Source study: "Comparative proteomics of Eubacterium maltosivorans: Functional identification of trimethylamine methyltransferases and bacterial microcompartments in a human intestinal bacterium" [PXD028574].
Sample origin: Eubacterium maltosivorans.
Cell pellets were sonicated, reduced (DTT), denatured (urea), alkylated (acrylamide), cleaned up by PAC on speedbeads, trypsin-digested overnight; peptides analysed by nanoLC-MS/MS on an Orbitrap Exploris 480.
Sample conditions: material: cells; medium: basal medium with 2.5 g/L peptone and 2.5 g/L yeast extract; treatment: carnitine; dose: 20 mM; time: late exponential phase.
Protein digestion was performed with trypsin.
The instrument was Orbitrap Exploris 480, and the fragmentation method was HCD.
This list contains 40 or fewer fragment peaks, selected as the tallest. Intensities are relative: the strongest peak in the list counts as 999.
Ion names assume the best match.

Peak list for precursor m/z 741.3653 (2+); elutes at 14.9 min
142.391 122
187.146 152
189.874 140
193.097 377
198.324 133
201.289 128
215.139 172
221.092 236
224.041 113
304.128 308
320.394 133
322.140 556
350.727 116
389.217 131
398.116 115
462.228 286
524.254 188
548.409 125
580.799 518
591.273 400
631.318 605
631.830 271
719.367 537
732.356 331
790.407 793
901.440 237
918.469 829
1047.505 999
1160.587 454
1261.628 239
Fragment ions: a2 (193.097), internal-TL (215.139), b2 (221.092), b3-H2O (304.128), b3 (322.140), y4 (462.228), y9++ (524.254), y10++ (580.799), y5 (591.273), y11++ (631.318), y6 (719.367), p-H2O++ (732.356), y7 (790.407), y8-NH3 (901.440), y8 (918.469), y9 (1047.505), y10 (1160.587), y11 (1261.628)
Interpretation: GYTLEQAKEEASR (99%)
Bond coverage: 8 of 12 | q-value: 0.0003 | From protein: 4Fe-4S dicluster domain-containing protein (CPZ25_006590, A0A4P9C6H4) | Precursor neutral mass: 1480.716 Da